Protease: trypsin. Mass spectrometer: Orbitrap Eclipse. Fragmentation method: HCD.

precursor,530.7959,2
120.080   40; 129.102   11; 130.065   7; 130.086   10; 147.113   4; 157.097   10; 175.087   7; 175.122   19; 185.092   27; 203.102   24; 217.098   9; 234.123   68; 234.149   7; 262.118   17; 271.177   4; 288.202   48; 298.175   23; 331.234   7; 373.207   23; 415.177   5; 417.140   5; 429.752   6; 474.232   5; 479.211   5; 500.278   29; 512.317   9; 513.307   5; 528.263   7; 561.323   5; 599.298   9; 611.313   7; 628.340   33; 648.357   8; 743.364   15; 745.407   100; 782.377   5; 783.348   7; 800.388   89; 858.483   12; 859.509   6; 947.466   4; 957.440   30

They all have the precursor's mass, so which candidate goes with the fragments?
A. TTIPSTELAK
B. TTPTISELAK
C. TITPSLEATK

Which one? A, TTIPSTELAK. For the b and y ions, the match counts are 10 for A, 5 for B and 6 for C.

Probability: 99%
Peak labels: 147.11 is y1 +K, 331.23 is y3 +LA, 561.32 is y5 +TE, 648.36 is y6 +S, 745.41 is y7 +P, 373.21 is y7^2, 858.48 is y8 +I, 429.75 is y8^2, 203.10 is b2 +TT, 500.28 is b5 +IPS, 129.10 is y1-H2O, 130.09 is y1-NH3, 185.09 is b2-H2O, 298.18 is b3-H2O, 528.26 is internal-PSTEL